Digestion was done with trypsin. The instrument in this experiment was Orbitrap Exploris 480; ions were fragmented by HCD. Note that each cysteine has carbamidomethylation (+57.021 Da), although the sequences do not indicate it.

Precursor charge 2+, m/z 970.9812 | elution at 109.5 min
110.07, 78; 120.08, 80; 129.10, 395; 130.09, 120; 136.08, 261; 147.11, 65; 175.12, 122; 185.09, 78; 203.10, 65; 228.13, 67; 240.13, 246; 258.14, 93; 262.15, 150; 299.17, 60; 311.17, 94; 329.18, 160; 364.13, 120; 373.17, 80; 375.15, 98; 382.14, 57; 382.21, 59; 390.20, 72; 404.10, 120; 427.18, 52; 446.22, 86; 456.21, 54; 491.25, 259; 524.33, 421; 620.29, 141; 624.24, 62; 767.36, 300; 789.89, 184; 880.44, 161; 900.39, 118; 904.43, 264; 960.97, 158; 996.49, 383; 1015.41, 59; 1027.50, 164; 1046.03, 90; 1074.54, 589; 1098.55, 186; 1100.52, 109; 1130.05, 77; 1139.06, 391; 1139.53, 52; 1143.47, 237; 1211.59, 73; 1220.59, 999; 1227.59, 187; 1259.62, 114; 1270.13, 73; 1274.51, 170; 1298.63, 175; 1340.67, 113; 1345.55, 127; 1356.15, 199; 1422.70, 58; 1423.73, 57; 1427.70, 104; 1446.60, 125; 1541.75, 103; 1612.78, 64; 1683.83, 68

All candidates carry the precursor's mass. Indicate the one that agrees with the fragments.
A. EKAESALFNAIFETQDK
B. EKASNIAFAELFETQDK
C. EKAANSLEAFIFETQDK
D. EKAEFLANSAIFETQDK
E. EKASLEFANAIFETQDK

Option C: EKAANSLEAFIFETQDK.

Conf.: confident
Annotated peaks: immonium F 120.08, y1-H2O 129.10, y1-NH3 130.09, y1 147.11, b2-H2O 240.13, b2 258.14, b3-H2O 311.17, b3 329.18, y3-NH3 373.17, b4-H2O 382.21, y3 390.20, y4 491.25, y5 620.29, y6 767.36, y7 880.44, y8 1027.50, y9 1098.55, y10 1227.59, y11 1340.67, y12 1427.70, y13 1541.75, y14 1612.78, y15 1683.83